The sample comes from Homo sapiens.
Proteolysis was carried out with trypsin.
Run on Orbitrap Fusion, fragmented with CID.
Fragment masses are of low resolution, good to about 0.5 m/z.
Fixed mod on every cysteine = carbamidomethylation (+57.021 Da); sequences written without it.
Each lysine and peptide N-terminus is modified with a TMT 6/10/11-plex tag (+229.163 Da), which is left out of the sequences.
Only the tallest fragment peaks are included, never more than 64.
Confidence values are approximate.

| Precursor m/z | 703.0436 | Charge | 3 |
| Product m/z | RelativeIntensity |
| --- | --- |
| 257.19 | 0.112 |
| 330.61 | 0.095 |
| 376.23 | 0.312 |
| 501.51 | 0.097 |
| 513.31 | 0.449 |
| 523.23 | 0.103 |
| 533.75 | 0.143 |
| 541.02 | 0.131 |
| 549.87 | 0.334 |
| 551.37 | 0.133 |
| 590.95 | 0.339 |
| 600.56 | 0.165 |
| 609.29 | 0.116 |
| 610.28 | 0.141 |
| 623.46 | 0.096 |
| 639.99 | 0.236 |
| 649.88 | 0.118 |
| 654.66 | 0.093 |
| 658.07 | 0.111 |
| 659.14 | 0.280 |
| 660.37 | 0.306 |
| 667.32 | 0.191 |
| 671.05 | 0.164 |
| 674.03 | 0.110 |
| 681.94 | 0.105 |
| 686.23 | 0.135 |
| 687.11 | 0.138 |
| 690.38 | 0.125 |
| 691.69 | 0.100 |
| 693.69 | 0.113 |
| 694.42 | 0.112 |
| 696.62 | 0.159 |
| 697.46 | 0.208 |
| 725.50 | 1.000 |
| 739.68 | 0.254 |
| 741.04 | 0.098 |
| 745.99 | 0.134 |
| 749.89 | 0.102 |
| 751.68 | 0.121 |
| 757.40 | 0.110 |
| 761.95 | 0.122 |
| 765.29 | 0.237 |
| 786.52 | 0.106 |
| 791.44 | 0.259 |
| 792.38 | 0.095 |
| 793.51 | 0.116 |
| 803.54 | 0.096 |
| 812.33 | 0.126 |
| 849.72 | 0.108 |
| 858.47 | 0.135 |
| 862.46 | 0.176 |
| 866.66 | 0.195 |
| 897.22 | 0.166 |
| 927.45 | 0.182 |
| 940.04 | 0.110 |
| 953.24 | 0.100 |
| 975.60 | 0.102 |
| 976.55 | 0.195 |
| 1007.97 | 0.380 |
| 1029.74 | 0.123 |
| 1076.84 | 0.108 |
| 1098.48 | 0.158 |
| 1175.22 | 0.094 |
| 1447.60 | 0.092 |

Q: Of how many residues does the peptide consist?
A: 15 residues in total.

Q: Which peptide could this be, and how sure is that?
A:
  LGQNGLDNGFAMFHK, probability 99%

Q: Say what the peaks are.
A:
257.19 y(2)^2+
376.23 y(1)
513.31 y(2)
533.75 y(7)^2+
549.87 b(9)^2+
590.95 y(8)^2+
623.46 b(10)^2+
649.88 b(11)-18^2+
659.14 b(11)^2+
660.37 y(3)
791.44 y(4)
792.38 y(4) isotope
812.33 b(6)
862.46 y(5)
866.66 b(14)^2+
927.45 b(7)
1098.48 b(9)
1447.60 b(12)

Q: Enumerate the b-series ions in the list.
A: b6, b7, b9, b10, b11, b12 and b14.

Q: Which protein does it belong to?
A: Peroxisomal acyl-coenzyme A oxidase 3 (ACOX3, O15254), residues 251 to 265.

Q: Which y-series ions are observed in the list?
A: y1, y2, y3, y4, y5, y7 and y8.

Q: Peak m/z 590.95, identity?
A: You are looking at y(8)^2+ at m/z 590.95, which corresponds to the last 8 residues (NGFAMFHK), charge 2+.